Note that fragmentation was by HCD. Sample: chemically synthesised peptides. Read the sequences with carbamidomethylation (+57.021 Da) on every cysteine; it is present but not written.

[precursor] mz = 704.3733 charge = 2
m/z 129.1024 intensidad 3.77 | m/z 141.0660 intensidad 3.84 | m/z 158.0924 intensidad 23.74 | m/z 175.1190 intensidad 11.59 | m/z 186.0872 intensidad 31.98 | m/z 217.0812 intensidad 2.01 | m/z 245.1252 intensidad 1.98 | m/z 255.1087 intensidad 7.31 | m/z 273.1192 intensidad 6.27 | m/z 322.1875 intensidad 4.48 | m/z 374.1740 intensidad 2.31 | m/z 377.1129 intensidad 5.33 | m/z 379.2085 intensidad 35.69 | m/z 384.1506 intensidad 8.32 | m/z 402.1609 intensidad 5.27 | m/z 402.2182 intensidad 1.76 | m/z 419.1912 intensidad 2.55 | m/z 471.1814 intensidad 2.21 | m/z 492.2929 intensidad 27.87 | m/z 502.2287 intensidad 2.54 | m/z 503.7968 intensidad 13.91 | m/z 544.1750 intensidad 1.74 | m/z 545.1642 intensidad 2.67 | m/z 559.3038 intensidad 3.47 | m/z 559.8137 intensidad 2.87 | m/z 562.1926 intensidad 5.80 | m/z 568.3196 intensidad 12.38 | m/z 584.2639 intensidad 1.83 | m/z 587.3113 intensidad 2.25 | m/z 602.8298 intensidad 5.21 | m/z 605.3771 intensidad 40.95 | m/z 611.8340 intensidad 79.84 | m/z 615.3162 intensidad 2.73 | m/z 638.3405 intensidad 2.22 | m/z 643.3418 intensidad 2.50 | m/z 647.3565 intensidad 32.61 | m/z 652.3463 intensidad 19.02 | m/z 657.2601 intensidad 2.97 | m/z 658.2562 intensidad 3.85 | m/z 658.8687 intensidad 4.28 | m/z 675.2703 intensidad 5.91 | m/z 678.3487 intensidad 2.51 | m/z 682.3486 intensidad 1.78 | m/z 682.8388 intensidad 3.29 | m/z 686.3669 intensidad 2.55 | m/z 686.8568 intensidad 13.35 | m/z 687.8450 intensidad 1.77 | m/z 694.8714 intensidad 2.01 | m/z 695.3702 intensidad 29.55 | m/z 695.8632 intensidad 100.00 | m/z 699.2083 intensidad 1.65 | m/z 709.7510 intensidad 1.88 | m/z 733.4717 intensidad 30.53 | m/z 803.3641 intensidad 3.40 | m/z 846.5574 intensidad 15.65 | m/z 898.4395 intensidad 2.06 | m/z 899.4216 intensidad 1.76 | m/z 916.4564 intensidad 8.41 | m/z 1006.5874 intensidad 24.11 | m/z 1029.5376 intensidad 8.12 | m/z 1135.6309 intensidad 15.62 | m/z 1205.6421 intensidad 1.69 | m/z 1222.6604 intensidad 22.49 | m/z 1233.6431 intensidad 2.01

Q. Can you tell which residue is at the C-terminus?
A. Arginine, R.

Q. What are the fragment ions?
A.
175.1190 y1
322.1875 y2
379.2085 y3
492.2929 y4
605.3771 y5
733.4717 y6
846.5574 y7
1006.5874 y8
503.7968 y8²⁺
1135.6309 y9
568.3196 y9²⁺
1222.6604 y10
611.8340 y10²⁺
647.3565 y11²⁺
186.0872 b2
273.1192 b3
402.1609 b4
562.1926 b5
675.2703 b6
803.3641 b7
916.4564 b8
1029.5376 b9
1205.6421 y10-NH3
602.8298 y10-H2O²⁺
255.1087 b3-H2O
384.1506 b4-H2O
545.1642 b5-NH3
657.2601 b6-H2O
658.2562 b6-NH3
898.4395 b8-H2O
899.4216 b8-NH3
158.0924 a2
245.1252 a3
695.3702 p-H2O²⁺
695.8632 p-NH3²⁺
217.0812 int SE
377.1129 int SEC
402.2182 int CLK

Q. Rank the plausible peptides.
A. NASECLKLLGFR
Probability correct: 0.99
Other candidates: nothing close

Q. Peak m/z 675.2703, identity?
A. The m/z 675.2703 peak is b6, meaning the first 6 residues (NASECL), charge 1+.

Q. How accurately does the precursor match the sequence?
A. Calculation gives m/z 704.3743, hence an error of -1.4 ppm.

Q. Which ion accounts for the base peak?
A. Peak at m/z 695.8632, assigned p-NH3²⁺: the whole peptide after loss of ammonia.